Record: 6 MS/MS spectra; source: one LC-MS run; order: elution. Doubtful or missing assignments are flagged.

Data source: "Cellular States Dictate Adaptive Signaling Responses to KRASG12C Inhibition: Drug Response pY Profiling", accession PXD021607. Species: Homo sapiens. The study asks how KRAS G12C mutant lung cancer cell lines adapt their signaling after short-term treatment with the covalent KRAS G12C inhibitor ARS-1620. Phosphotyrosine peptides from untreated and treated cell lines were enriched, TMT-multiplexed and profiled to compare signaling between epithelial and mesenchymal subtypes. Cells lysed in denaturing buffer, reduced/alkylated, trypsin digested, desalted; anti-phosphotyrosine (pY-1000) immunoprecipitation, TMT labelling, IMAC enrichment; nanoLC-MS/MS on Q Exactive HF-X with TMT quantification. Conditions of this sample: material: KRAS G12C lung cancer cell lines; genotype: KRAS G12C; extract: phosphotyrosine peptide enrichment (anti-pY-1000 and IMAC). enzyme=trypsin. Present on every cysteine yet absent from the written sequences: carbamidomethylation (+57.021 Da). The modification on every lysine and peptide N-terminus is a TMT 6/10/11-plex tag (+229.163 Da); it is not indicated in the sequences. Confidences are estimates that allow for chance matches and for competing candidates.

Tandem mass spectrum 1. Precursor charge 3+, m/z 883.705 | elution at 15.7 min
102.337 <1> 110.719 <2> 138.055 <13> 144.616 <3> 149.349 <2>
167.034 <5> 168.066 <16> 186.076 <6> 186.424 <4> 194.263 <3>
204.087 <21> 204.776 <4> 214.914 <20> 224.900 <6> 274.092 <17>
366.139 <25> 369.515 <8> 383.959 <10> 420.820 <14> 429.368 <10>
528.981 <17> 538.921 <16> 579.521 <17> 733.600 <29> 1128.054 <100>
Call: unknown
Measured neutral mass: 2648.093 Da

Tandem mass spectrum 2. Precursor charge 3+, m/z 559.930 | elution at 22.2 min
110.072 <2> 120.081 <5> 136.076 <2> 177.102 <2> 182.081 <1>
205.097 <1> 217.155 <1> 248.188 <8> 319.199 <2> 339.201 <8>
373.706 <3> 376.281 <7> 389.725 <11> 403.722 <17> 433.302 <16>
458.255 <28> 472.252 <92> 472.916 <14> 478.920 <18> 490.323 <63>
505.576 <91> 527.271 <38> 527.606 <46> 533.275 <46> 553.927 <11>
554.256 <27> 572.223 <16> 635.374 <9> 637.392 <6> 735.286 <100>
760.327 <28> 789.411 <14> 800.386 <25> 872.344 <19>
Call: GAYREHPY(ph)GRY
Match confidence: tentative
Alternative assignments: GAYREHPYGRY(ph) (doubtful)
These differ only in where the modification sits.
Measured neutral mass: 1676.768 Da
What each peak is under the best match:
imm(H) 110.072
imm(Y) 136.076
y1 182.081
b4++ 339.201
b5++ 403.722
b6++ 472.252
precursor-H3PO4+++ 527.271
precursor-H3PO4+++ isotope 527.606
precursor-H2O+++ 553.927
precursor-NH3+++ 554.256
y5 735.286
b5-NH3 789.411
y6 872.344

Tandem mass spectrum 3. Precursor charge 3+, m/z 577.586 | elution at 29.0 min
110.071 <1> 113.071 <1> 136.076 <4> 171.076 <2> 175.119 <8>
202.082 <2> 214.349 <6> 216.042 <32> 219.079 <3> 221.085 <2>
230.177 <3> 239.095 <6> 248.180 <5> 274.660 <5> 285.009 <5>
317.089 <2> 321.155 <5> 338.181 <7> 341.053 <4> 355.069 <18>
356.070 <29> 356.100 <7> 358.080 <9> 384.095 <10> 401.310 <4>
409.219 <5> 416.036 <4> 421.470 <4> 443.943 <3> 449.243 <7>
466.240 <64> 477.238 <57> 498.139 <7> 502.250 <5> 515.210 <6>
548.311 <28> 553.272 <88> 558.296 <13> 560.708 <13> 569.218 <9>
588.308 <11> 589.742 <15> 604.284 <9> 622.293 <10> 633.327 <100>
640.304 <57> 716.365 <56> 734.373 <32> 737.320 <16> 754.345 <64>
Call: CSVGTY(ph)NSSGAYR
Match confidence: confident
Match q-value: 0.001
Measured neutral mass: 1729.736 Da
Residues the ladder does not order: C1-S2, V3-G4
What each peak is:
imm(Y) 136.076
y1 175.119
int NS 202.082
imm(Y(ph)) 216.042
y2-NH3 321.155
y2 338.181
int Y(ph)N 358.080
y3 409.219
a2 449.243
y4 466.240
b2 477.238
a3 548.311
y5 553.272
b3-H2O 558.296
y10-H2O++ 569.218
y6-H2O 622.293
b4 633.327
y6 640.304
b5-H2O 716.365
b5 734.373
y7-NH3 737.320
y7 754.345

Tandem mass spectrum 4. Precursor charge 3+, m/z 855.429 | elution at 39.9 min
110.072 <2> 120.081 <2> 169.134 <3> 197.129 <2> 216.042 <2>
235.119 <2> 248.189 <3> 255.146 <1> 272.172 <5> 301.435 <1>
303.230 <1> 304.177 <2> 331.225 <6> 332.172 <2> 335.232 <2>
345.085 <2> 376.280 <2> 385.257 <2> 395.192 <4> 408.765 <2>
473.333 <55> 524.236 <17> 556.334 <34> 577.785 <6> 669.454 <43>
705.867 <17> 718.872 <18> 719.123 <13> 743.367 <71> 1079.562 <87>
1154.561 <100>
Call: TPQPPAEEPPHPLTY(ph)SQLPR
Match confidence: fairly confident
Measured neutral mass: 2563.265 Da
Residues the ladder does not order: T1-Q3, P4-E8, P9-H11, P12-Q17, P19-R20
What each peak is:
imm(H) 110.072
imm(Y(ph)) 216.042
int PH 235.119
y2-NH3 255.146
y2 272.172
int PPH 332.172
int TY(ph) 345.085
y3 385.257
int PPAE 395.192
int PPAEE 524.236
b3 556.334
y9++ 577.785
b11++ 705.867
y12++ 743.367
b8 1079.562
y9 1154.561

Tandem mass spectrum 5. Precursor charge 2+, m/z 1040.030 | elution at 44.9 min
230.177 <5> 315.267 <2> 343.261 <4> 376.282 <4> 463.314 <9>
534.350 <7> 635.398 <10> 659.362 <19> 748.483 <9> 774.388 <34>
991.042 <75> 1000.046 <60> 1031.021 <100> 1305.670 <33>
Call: INSDDSNLY(ph)LTASK
Match confidence: fairly confident
Alternative assignments: INSDDS(ph)NLYLTASK (doubtful)
These differ only in where the modification sits.
Measured neutral mass: 2078.045 Da
Residues the ladder does not order: N2-D4, S6-Y9
What each peak is under the best match:
a1 315.267
b1 343.261
y1 376.282
y2 463.314
y3 534.350
y4 635.398
b4 659.362
y5 748.483
b5 774.388
precursor-H3PO4++ 991.042
precursor-H2O++ 1031.021
y9 1305.670

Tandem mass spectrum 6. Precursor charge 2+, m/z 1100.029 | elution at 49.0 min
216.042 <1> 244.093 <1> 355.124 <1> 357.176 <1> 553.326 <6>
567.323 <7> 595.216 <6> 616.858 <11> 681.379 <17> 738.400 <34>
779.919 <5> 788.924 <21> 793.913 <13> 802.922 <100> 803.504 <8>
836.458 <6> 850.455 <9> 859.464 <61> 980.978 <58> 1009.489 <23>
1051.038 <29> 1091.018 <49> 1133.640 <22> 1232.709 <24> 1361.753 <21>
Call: SKESGWVENEIY(ph)GY
Match confidence: confident
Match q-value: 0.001
Measured neutral mass: 2198.043 Da
Residues the ladder does not order: S1-E3, S4-W6
What each peak is:
imm(Y(ph)) 216.042
int EN 244.093
int NEI 357.176
y4 595.216
b7++ 616.858
b8++ 681.379
b9++ 738.400
b10-H2O++ 793.913
b10++ 802.922
b3 803.504
b11-H2O++ 850.455
b11++ 859.464
b12++ 980.978
b13++ 1009.489
precursor-H3PO4++ 1051.038
precursor-H2O++ 1091.018
b6 1133.640
b7 1232.709
b8 1361.753